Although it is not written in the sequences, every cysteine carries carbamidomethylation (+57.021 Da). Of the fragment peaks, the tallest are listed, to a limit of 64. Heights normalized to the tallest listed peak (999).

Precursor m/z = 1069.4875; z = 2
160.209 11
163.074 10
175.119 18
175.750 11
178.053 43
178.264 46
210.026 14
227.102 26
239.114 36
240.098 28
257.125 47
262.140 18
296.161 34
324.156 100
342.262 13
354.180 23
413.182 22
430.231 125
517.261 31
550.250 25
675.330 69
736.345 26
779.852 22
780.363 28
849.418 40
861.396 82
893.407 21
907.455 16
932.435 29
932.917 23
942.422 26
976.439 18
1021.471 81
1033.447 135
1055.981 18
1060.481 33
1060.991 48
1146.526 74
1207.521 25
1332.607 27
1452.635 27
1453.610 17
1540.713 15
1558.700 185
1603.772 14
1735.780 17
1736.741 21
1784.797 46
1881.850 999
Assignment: QQPPEPEWIGDGEGTSPADK (confident, 99%)
Modified residues: none
Calculated mass: 2136.9600 Da
Bonds covered: 11 of 19
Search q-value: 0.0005
Organism: Mus musculus
Stretches of unproven order: P4-E5, P6-E7, G10-D11, G12-E13, G14-T15, P17-A18, D19-K20
Labelled peaks: int(PE) (227.10), b2-H2O (239.11), b2-NH3 (240.10), b2 (257.13), y2 (262.14), int(PPE) (324.16), b3 (354.18), int(PEW) (413.18), y4 (430.23), y5 (517.26), int(PPEPE) (550.25), y7 (675.33), y15 2+ (779.85), y9 (861.40), y18-NH3 2+ (932.92), y11 (1033.45), parent-H2O 2+ (1060.48), parent-H2O 2+ isotope (1060.99), y12 (1146.53), y13 (1332.61), y15 (1558.70), y17 (1784.80), y18 (1881.85)

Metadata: Sample source (organism): Mus musculus. Recorded for this sample: strain: EGFP-SSC cell line; material: spermatogonial stem cell lysate; treatment: H3S10ph peptide bait; time: 48 h differentiation co-culture; extract: biotin-streptavidin peptide pull-down, on-bead digest. Proteins were cut into peptides with trypsin. The instrument used was Orbitrap Fusion Lumos. Note that fragments of known charge are reported as if singly charged.